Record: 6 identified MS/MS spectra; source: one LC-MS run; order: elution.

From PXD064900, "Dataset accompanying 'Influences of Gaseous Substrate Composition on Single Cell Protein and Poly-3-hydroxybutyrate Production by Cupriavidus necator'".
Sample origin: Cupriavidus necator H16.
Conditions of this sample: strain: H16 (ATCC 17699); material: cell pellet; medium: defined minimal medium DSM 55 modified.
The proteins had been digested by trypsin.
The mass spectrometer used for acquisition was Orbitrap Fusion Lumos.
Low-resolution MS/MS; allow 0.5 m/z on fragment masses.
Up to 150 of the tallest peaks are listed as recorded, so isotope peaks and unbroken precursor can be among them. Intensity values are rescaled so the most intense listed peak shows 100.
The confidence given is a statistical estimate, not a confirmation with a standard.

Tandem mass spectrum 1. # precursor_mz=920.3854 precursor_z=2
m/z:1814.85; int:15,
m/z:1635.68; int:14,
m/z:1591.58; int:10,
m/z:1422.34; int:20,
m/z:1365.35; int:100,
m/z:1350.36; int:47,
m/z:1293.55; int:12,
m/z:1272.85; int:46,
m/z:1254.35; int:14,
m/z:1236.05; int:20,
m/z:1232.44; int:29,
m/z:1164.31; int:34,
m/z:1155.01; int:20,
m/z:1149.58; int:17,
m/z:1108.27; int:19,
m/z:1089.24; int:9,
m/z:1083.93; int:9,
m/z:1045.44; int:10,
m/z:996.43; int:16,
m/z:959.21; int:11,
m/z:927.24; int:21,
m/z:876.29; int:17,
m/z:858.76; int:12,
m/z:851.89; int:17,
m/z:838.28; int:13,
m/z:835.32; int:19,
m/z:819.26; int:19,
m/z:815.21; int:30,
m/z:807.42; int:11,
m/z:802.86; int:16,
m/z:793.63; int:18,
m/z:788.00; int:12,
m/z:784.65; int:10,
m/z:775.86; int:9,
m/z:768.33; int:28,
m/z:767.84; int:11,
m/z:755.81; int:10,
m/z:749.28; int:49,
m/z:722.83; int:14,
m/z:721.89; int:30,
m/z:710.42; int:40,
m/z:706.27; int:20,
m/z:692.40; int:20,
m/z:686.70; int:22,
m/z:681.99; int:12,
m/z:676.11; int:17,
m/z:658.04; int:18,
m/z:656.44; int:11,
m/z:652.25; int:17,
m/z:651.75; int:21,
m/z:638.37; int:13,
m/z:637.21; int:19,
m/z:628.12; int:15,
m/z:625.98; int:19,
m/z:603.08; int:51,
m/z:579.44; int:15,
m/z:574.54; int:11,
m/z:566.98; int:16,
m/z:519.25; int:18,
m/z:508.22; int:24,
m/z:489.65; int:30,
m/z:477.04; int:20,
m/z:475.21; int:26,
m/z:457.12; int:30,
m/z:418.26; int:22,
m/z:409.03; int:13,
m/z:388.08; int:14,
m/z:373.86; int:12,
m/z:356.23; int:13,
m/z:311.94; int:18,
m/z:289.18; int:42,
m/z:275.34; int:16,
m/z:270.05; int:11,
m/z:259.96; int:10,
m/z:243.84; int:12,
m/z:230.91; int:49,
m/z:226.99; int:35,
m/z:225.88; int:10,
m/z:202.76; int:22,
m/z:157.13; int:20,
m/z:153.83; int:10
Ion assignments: 603.08: y5 | 1164.31: y12 | 1350.36: y14 | 819.26: y17²⁺ | 202.76: b2 | 676.11: b7 | 1365.35: b15 | 1591.58: b17 | 230.91: y2-H2O | 658.04: b7-H2O | 927.24: a10
Rank 1: SDTDAGEAAHAGPGQPEET - probable

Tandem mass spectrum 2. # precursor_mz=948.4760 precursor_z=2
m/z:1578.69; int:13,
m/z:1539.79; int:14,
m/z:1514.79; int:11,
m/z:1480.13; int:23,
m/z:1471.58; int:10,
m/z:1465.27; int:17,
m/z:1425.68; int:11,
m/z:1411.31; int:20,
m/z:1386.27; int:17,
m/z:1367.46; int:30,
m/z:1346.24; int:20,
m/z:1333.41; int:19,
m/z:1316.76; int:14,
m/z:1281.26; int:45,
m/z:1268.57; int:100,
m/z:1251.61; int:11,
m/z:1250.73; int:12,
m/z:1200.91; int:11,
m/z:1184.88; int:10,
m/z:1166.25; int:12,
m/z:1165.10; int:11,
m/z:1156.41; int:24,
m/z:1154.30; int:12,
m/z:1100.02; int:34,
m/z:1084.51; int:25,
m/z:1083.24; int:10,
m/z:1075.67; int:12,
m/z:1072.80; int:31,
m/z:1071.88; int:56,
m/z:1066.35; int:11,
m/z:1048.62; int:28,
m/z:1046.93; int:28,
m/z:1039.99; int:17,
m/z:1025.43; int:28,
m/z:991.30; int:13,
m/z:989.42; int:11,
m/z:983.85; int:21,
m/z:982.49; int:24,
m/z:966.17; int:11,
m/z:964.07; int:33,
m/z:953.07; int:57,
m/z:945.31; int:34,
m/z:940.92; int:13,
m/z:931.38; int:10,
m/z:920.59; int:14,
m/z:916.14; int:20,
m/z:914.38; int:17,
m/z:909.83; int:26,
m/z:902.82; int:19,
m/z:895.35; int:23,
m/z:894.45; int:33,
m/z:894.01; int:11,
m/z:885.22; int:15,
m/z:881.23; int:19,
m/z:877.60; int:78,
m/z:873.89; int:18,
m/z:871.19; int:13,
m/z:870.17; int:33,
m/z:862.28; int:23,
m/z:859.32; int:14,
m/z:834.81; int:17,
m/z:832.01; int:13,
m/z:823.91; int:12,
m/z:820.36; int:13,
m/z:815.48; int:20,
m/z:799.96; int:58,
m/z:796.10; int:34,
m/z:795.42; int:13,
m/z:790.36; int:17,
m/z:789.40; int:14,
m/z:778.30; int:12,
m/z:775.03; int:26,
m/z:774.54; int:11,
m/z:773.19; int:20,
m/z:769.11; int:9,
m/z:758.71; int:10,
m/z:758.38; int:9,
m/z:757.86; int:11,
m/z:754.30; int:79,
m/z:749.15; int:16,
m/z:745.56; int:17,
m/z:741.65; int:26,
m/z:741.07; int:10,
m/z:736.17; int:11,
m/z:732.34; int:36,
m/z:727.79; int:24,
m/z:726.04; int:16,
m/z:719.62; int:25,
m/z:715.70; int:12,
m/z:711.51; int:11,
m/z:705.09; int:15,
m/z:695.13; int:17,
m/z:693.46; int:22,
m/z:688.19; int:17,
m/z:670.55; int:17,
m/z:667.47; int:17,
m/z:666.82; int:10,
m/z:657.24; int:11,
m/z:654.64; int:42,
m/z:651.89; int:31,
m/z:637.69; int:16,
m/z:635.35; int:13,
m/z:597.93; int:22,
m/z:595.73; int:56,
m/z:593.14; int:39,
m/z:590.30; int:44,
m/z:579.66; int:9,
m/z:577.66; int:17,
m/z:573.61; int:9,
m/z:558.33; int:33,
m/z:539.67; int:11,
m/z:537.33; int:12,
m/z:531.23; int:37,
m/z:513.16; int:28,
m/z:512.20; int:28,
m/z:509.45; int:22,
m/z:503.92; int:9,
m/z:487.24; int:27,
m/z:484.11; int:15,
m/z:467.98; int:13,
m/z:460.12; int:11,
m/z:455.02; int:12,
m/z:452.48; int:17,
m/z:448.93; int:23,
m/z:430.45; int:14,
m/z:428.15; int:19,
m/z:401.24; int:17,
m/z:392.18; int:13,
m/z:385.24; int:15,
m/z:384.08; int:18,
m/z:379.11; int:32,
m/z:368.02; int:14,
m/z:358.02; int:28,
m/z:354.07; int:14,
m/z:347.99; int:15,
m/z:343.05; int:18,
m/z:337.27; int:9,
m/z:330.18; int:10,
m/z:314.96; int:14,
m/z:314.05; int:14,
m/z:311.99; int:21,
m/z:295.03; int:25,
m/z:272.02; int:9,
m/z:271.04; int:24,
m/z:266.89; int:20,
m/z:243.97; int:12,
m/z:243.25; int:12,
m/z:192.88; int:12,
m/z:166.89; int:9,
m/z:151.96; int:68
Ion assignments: 243.97: y2 | 487.24: y4 | 558.33: y5 | 657.24: y6 | 885.22: y8 | 982.49: y9 | 1268.57: y12 | 1367.46: y13 | 914.38: b11 | 455.02: b6-NH3 | 512.20: b7-NH3 | 330.18: a5 | 358.02: b5 or y3
Rank 1: AGAGTNGVNATPLDVAENPK - probable

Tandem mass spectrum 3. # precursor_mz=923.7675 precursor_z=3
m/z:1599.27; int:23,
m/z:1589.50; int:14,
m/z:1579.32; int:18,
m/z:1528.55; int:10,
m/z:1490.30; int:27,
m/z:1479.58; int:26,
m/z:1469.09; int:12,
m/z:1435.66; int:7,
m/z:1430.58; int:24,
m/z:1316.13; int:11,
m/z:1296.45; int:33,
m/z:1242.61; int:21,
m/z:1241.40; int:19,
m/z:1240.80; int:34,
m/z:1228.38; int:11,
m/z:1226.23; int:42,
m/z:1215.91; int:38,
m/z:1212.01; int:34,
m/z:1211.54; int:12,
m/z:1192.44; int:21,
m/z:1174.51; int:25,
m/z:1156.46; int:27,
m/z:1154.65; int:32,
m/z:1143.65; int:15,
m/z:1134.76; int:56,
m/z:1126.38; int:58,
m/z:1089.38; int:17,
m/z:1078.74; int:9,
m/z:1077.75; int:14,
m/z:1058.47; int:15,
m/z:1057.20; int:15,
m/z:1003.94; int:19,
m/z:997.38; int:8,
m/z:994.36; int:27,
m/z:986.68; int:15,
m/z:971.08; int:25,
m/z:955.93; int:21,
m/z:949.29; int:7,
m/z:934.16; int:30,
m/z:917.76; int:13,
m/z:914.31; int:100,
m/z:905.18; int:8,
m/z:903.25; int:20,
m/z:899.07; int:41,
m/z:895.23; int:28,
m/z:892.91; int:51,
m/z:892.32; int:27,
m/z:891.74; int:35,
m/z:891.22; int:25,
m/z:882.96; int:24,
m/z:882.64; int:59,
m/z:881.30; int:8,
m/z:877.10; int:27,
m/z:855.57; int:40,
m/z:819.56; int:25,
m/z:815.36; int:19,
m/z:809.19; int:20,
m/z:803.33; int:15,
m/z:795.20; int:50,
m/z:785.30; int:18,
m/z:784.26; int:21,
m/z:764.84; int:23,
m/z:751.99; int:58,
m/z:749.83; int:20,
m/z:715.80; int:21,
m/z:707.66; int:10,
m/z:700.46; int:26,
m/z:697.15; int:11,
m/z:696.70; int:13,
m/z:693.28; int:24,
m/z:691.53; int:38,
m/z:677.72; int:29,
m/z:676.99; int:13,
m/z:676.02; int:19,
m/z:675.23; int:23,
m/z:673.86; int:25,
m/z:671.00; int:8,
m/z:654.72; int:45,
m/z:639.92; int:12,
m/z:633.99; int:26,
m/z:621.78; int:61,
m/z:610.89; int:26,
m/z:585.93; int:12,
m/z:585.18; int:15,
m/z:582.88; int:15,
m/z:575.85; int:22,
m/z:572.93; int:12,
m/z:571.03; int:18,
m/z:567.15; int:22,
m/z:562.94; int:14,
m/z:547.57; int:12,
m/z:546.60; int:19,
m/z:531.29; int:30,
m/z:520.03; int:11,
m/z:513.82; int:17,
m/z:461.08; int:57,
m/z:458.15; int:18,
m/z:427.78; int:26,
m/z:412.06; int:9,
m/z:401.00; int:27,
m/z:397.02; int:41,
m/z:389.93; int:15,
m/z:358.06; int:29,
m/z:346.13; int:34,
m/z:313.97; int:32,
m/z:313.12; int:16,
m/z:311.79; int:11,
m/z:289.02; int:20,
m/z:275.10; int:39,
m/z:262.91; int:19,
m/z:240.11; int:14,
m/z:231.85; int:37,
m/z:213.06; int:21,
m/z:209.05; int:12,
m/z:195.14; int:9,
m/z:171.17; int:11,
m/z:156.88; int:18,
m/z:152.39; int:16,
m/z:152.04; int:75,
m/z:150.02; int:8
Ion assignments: 289.02: y3 | 784.26: y7 | 671.00: y13²⁺ | 934.16: y19²⁺ | 401.00: b4 | 313.97: b6²⁺ | 903.25: b9 | 1528.55: b16 | 764.84: b16²⁺ | 892.91: b19²⁺ | 881.30: y8-H2O | 1241.40: y12 or b25²⁺
Rank 1: GVM[Oxidation]PPKGGYAGPDADVIAASDYM[Oxidation]ANAAK - probable

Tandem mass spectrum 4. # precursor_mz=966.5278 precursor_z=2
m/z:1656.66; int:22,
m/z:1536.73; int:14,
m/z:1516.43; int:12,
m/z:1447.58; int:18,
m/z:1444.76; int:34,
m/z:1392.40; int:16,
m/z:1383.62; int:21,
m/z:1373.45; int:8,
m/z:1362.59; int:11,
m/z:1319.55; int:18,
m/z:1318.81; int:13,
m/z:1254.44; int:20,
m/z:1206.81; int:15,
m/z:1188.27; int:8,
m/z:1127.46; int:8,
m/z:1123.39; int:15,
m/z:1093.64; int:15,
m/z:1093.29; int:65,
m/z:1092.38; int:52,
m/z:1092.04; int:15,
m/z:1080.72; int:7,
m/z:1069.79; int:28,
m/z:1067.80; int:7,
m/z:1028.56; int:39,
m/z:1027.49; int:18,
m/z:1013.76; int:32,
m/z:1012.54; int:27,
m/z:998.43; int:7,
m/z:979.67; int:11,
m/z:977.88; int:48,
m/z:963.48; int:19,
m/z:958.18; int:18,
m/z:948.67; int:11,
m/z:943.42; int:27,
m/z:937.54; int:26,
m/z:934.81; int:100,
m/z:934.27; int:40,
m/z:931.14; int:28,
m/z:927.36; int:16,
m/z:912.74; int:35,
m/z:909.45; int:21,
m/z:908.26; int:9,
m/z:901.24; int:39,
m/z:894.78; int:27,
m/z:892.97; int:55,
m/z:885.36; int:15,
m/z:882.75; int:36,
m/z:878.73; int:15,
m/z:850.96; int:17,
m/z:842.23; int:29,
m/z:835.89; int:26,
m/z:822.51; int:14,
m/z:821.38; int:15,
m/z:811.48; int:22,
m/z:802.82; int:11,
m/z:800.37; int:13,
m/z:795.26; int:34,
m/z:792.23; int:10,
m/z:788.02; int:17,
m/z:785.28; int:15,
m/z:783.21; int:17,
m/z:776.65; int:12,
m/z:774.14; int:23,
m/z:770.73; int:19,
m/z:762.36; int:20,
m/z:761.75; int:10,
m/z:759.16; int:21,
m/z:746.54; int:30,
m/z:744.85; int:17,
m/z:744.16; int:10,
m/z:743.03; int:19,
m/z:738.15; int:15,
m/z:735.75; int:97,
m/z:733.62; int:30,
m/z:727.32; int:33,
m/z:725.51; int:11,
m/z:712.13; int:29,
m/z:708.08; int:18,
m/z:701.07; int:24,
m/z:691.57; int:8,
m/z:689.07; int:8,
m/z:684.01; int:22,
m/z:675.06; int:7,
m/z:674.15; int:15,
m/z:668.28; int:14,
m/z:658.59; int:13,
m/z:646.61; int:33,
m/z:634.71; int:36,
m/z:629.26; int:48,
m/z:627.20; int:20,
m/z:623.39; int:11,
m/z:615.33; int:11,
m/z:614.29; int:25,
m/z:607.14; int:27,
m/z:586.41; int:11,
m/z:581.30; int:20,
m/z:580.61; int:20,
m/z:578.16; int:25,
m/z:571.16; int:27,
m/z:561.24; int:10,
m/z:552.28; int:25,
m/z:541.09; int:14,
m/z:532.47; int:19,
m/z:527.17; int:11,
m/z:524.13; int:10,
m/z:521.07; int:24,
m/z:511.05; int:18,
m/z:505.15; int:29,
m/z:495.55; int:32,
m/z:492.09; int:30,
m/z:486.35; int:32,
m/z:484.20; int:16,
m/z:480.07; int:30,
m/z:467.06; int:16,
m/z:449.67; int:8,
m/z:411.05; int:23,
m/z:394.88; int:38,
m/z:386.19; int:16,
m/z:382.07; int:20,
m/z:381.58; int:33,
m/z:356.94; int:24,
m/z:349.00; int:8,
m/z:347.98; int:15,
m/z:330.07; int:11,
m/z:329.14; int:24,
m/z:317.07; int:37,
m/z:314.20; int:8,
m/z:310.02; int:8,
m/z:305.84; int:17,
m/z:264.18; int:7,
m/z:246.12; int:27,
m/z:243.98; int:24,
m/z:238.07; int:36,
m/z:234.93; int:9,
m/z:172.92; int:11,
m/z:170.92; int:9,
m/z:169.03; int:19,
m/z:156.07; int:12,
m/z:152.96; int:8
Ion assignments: 246.12: y2 | 317.07: y3 | 759.16: y7 | 1092.38: y10 | 1447.58: y13 | 172.92: b2 | 243.98: b3 | 356.94: b4 | 614.29: b6 | 727.32: b7 | 927.36: b9 | 1188.27: y11-NH3 | 467.06: b5-H2O | 909.45: b9-H2O | 329.14: a4 | 998.43: a10 | 615.33: b6+i
Rank 1: TAAIKELLSVM[Oxidation]QADQAVK - confident

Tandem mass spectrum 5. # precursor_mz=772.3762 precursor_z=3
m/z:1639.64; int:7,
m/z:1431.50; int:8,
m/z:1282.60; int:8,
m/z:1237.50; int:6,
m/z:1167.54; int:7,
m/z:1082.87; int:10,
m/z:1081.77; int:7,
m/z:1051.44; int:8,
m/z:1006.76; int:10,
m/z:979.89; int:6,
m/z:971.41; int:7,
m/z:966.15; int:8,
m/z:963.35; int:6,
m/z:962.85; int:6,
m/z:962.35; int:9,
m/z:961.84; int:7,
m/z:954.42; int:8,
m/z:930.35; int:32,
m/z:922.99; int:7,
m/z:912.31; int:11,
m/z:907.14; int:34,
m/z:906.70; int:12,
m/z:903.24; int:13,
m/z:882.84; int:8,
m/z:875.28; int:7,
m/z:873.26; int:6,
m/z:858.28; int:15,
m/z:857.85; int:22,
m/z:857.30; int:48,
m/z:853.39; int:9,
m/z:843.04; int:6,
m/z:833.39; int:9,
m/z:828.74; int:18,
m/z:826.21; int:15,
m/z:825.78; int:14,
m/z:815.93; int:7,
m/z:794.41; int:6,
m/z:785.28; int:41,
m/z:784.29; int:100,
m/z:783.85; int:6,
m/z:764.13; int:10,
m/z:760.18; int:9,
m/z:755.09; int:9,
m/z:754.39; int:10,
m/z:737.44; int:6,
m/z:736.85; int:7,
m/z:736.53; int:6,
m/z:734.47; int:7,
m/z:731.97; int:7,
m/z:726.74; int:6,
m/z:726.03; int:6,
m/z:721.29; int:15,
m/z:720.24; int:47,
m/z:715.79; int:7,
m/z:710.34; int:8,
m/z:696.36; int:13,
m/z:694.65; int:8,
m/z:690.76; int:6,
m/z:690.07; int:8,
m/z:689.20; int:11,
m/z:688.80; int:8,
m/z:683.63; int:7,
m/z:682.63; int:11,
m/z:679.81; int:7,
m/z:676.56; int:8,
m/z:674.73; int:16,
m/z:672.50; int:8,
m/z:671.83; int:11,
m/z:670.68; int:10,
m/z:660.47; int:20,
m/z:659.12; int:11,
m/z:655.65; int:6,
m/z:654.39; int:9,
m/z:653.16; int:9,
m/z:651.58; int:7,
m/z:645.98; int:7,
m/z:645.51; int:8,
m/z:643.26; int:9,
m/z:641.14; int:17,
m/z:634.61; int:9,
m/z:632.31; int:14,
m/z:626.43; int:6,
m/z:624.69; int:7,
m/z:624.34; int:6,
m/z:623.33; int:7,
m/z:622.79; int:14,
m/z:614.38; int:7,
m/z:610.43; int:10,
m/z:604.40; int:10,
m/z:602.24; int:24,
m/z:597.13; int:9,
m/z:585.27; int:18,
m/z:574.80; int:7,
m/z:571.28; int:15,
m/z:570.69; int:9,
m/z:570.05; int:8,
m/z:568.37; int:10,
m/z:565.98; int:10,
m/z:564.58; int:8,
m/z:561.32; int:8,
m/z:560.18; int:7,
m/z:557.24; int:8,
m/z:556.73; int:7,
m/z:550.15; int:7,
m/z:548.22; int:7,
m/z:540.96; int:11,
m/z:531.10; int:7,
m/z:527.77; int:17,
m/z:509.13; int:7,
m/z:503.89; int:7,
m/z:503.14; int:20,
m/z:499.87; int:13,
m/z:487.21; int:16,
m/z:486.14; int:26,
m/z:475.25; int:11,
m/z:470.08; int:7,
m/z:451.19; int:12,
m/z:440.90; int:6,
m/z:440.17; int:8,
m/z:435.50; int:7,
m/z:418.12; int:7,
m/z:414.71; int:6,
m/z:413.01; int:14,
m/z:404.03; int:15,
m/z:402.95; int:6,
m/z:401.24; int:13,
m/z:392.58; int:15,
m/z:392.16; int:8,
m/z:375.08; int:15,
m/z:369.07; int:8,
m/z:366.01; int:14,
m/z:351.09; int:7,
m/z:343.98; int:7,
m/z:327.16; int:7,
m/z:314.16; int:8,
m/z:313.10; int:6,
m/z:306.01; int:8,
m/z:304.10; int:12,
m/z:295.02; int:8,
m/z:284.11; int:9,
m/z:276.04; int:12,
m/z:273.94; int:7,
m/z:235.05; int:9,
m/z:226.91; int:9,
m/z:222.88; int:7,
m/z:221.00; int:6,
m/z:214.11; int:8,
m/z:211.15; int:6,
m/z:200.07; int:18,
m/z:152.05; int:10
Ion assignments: 451.19: y3 | 550.15: y4 | 784.29: y6 | 392.58: y6²⁺ | 954.42: y8 | 715.79: y12²⁺ | 828.74: y14²⁺ | 857.30: y15²⁺ | 907.14: y16²⁺ | 1006.76: y18²⁺ | 720.24: y19³⁺ | 304.10: b3 | 375.08: b4 | 503.14: b5 | 602.24: b6 | 659.12: b7 | 486.14: b5-NH3 | 585.27: b6-NH3 | 785.28: y6+i
Rank 1: VGFAQVGPEFEEAGIPHVEM[Oxidation]R - probable

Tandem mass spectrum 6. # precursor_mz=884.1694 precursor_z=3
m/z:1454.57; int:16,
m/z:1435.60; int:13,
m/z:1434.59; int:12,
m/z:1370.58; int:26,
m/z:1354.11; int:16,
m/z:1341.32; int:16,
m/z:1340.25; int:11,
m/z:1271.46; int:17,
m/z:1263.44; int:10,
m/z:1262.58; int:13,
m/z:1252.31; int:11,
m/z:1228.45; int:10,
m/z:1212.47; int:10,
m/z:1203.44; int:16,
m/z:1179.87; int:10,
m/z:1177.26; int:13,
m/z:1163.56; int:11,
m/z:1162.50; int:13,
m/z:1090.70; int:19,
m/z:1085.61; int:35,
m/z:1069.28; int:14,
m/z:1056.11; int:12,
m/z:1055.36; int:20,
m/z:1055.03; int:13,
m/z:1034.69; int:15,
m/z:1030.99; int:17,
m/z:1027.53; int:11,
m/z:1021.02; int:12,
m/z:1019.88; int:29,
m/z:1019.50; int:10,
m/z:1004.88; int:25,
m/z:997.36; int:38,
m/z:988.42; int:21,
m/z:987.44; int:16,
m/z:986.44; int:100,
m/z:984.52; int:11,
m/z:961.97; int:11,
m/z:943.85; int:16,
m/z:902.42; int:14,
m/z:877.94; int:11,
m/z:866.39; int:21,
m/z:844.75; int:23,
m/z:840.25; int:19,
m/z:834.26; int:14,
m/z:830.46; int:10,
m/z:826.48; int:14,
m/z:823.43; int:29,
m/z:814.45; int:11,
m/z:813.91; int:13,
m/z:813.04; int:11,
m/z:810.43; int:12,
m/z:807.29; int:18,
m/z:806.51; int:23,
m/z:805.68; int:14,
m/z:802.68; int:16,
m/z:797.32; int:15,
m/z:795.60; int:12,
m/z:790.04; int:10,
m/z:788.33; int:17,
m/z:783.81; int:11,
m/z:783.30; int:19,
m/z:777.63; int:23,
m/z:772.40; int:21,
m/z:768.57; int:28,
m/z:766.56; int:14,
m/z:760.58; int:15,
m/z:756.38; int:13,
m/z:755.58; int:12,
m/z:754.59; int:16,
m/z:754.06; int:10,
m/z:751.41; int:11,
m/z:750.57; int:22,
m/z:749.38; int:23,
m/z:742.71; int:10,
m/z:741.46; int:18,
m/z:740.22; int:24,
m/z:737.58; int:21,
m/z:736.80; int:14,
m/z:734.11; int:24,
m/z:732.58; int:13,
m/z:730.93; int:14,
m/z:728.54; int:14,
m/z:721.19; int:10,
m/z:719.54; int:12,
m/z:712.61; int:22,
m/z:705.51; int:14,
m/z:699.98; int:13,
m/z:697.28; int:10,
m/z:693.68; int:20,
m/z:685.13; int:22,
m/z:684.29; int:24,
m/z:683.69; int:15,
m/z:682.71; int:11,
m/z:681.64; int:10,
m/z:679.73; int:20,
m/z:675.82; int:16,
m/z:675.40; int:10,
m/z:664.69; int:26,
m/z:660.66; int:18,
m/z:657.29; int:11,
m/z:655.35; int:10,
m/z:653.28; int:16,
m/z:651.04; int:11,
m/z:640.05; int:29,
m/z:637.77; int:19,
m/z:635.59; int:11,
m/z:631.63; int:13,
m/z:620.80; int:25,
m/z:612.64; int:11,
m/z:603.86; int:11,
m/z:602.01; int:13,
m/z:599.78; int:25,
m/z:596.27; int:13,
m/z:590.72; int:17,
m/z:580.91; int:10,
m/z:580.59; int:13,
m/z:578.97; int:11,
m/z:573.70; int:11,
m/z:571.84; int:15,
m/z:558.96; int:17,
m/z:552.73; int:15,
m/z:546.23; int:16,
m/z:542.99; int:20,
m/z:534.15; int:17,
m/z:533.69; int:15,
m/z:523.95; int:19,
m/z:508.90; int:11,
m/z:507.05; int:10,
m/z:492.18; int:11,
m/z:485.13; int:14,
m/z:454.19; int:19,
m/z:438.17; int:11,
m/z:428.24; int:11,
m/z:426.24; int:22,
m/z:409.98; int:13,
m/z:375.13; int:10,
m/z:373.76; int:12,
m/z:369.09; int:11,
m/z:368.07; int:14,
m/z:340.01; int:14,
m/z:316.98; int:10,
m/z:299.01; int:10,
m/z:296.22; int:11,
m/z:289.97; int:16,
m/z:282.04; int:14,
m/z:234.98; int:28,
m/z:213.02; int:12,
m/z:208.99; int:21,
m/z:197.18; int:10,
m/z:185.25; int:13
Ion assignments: 986.44: y9 | 1085.61: y10 | 454.19: b4 | 749.38: b8-NH3 or y7-NH3 | 823.43: y8 or b9 | 987.44: y9+i
Rank 1: KVIISAPGGKDVDATIVYGVNHGVLK - probable